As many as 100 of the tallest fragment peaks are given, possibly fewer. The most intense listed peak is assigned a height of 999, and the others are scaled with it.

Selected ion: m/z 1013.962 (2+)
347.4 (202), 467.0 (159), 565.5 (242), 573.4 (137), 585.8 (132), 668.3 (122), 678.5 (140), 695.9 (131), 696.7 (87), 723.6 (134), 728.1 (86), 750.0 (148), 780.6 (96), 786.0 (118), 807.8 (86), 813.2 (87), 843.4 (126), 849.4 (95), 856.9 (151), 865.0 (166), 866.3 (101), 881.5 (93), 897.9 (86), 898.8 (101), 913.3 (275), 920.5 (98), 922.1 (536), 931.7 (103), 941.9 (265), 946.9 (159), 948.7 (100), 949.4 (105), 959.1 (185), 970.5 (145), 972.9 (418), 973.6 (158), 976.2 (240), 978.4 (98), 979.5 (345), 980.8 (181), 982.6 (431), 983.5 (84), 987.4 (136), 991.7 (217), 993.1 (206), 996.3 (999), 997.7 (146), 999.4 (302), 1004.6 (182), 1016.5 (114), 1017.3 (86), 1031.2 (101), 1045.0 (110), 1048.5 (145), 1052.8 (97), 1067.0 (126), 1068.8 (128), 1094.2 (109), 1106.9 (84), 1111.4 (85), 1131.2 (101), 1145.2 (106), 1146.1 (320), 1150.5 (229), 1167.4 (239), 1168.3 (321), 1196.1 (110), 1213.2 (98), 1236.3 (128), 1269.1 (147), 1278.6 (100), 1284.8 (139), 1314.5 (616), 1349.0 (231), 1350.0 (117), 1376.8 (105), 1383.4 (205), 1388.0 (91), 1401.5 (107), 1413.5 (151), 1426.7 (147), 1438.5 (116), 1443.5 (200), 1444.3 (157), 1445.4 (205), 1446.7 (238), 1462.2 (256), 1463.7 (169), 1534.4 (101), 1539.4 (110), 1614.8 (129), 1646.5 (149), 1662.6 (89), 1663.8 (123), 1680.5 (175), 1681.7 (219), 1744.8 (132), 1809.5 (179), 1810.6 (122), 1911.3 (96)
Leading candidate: AINDGLEM(ox)GMDDAIAFEAK 98%
Molecular formula: C85H135N21O32S2; Share of listed intensity explained: 23%; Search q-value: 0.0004; Precursor neutral mass: 2025.909 Da
Fragment annotation: y6 at 678.5, b8-NH3 at 843.4, y16++ at 865.0, y17++ at 922.1, y18++ at 978.4, y9 at 979.5, b10 at 1048.5, y11 at 1167.4, b12 at 1278.6, y12 at 1314.5, y13 at 1443.5, y13 13C at 1444.3, b14-NH3 at 1445.4, b16-H2O at 1662.6, b16 at 1680.5, b16 13C at 1681.7, b17 at 1809.5, b17 13C at 1810.6

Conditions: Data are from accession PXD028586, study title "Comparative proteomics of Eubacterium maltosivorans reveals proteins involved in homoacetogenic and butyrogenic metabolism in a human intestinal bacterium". The sample analysed here came from Eubacterium maltosivorans. Experimental condition: material: cells; time: late exponential phase. The proteins were cleaved with trypsin. Fragmentation was carried out by CID, with LTQ Orbitrap as the instrument. Fragment tolerance: 0.5 m/z.